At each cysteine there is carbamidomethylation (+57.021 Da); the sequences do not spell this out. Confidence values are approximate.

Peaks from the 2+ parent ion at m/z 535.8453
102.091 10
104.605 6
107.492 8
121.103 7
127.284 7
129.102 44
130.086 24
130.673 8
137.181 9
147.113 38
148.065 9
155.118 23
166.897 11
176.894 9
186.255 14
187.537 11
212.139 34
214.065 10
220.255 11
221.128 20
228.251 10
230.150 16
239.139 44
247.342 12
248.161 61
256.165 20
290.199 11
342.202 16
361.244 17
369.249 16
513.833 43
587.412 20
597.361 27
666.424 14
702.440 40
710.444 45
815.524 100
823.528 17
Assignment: (+26)-TKIDLLLTK [0.85]
Calculated monoisotopic mass: 1069.6747 Da; Precursor mass error: +1.3 ppm; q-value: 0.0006; Source protein: Tetratricopeptide repeat protein (Fjoh_4914, A5FA58); Measured neutral mass: 1069.676 Da; Residues the ladder does not order: T1-K2
Peak annotations:
102.091 10 n/a
104.605 6 n/a
107.492 8 n/a
121.103 7 n/a
127.284 7 n/a
129.102 44 y1-H2O
130.086 24 y1-NH3
130.673 8 n/a
137.181 9 n/a
147.113 38 y1
148.065 9 n/a
155.118 23 n/a
166.897 11 n/a
176.894 9 n/a
186.255 14 n/a
187.537 11 n/a
212.139 34 n/a
214.065 10 n/a
220.255 11 n/a
221.128 20 n/a
228.251 10 n/a
230.150 16 y2-H2O
239.139 44 b2-NH3
247.342 12 n/a
248.161 61 y2
256.165 20 b2
290.199 11 n/a
342.202 16 int. IDL
361.244 17 y3
369.249 16 b3
513.833 43 n/a
587.412 20 y5
597.361 27 b5
666.424 14 n/a
702.440 40 y6
710.444 45 b6
815.524 100 y7
823.528 17 b7

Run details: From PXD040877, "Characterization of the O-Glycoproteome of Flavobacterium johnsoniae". Sample source (organism): Flavobacterium johnsoniae UW101. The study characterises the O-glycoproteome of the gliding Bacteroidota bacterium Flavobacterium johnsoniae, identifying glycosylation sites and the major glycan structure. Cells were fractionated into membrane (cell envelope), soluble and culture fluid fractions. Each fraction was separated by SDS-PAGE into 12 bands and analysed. Conditions of this sample: strain: UW101; extract: SDS-PAGE gel bands, trypsin digest. The protease here was trypsin. The instrument was Orbitrap Fusion Lumos.